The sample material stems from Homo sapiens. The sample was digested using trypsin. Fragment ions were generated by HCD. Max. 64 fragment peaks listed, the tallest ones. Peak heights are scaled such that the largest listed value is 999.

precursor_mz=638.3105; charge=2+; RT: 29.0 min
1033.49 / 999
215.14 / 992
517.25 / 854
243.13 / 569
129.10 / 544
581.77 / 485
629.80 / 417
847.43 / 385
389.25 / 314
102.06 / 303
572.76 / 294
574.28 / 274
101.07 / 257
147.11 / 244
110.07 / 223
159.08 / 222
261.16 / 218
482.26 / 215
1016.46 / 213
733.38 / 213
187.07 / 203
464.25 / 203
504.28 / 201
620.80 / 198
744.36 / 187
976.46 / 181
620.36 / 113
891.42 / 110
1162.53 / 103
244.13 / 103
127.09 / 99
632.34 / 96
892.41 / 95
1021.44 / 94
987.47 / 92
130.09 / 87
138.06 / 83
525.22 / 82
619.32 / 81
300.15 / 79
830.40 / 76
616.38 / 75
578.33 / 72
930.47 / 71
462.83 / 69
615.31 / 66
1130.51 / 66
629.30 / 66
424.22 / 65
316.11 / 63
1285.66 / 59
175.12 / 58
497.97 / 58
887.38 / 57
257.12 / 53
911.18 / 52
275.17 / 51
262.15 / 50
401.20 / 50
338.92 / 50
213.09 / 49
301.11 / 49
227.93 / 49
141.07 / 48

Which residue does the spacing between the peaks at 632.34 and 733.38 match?
Spacing 101.04 -> threonine (T), residue mass 101.05.

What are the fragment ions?
147.11  y1
261.16  y2
389.25  y3
504.28  y4
632.34  y5
733.38  y6
847.43  y7
424.22  y7^2
976.46  y8
1033.49  y9
517.25  y9^2
1162.53  y10
581.77  y10^2
243.13  b2
300.15  b3
887.38  b8
129.10  y1-H2O
130.09  y1-NH3
244.13  y2-NH3
615.31  y5-NH3
830.40  y7-NH3
1016.46  y9-NH3
572.76  y10-H2O^2
215.14  a2
629.30  precursor-H2O^2
629.80  precursor-NH3^2
159.08  internal-EG-CO
187.07  internal-EG
301.11  internal-GEN
316.11  internal-EGE
101.07  Imm-Q
102.06  Imm-E

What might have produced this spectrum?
{"LEGENTQDKNK": "confident"}

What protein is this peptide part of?
Staphylococcal nuclease domain-containing protein 1 (SND1, Q7KZF4), residues 378 to 388.

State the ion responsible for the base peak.
That's y9 at m/z 1033.49, in other words the last 9 residues (GENTQDKNK), charge 1+.

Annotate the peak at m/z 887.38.
m/z 887.38 = b8; the first 8 residues (LEGENTQD), charge 1+.